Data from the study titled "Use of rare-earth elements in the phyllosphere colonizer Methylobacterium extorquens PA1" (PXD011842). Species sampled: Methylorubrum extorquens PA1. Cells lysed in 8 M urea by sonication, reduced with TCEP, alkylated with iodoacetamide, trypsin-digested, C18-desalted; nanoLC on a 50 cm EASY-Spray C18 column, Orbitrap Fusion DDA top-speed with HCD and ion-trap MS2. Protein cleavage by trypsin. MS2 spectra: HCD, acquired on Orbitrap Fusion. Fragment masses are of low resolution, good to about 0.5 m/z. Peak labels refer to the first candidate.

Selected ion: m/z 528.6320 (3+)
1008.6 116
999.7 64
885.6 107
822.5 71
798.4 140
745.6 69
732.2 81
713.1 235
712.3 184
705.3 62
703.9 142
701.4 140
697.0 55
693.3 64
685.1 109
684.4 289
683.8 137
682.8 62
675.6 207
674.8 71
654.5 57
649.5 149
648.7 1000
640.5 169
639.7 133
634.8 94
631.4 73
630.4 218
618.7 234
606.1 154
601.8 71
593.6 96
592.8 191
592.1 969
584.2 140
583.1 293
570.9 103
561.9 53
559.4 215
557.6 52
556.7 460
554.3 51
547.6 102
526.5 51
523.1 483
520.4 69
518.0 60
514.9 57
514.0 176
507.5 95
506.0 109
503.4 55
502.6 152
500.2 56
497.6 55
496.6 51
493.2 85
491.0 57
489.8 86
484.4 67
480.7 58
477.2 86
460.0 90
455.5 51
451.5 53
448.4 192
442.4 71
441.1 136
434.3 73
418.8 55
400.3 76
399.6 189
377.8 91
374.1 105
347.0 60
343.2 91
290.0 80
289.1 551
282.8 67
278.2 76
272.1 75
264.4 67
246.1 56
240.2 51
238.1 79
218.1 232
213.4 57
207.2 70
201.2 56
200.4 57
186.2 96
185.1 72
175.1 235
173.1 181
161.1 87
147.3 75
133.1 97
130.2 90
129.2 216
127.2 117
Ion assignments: y1 +R = 175.1 | y7^2 = 448.4 | y8^2 +D = 506.0 | y9^2 +T = 556.7 | y10^2 +A = 592.1 | y11^2 +L = 648.7 | y12^2 +A = 684.4 | y13^2 +G = 712.3 | b2 +C(+57.02)G = 218.1 | b3 +A = 289.1 | a1 = 133.1 | prec-H2O^3 = 523.1
Top candidate: C(+57.02)GALATDIVRPVRR 99%
Formula: C66H118N24O19S
Precursor error: +1.0 ppm
Explained intensity: 35%
Cleavages seen: 8 of 13
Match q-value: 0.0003
Source protein: Phosphoenolpyruvate carboxylase (ppc, A0A1S1P929)
Measured neutral mass: 1582.874 Da
Order not fixed by the main ion series: I8-R13